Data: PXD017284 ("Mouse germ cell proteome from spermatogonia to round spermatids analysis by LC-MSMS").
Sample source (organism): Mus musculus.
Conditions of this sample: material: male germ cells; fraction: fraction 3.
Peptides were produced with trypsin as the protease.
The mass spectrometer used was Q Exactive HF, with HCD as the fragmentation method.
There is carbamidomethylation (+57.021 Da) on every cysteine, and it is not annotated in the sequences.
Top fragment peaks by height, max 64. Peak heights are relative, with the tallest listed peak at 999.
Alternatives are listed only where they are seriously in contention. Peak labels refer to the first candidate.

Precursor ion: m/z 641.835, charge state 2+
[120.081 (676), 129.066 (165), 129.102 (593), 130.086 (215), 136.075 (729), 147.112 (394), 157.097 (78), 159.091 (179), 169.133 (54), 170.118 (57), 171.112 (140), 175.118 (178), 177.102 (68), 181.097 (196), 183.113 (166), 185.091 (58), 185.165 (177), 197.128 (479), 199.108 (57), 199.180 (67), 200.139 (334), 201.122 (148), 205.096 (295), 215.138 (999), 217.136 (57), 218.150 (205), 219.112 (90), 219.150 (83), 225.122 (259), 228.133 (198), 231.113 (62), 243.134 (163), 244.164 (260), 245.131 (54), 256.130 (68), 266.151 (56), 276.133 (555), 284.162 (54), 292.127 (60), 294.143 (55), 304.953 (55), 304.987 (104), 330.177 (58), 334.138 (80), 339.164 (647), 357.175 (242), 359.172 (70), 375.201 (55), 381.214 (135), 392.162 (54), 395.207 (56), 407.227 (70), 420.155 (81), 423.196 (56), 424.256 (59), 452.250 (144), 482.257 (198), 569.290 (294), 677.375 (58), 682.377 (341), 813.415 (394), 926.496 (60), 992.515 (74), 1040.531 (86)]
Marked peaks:
y1-H2O	129.102
y1-NH3	130.086
Imm-Y	136.075
y1	147.112
y2-H2O	200.139
y2-NH3	201.122
a2	215.138
internal LM-CO	217.136
y2	218.150
b2-H2O	225.122
internal IN	228.133
b2	243.134
internal LM	245.131
b3-H2O	339.164
b3	357.175
internal NLM	359.172
y3	381.214
b4-H2O	452.250
y4	482.257
y5	569.290
y6	682.377
y7	813.415
y8	926.496
y9	1040.531
Best candidate: EINLMLSTYAK [99%]
Formula: C57H95N13O18S
Calculated mass: 1281.6639 Da
Share of listed intensity explained: 57%
Backbone bonds with an ion: 9 of 10
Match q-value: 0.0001
Protein match: Testis-expressed protein 12 (Tex12, Q9CR81)
Residues: 63-73
Organism: Mus musculus
Order not shown by the fragments: E1-I2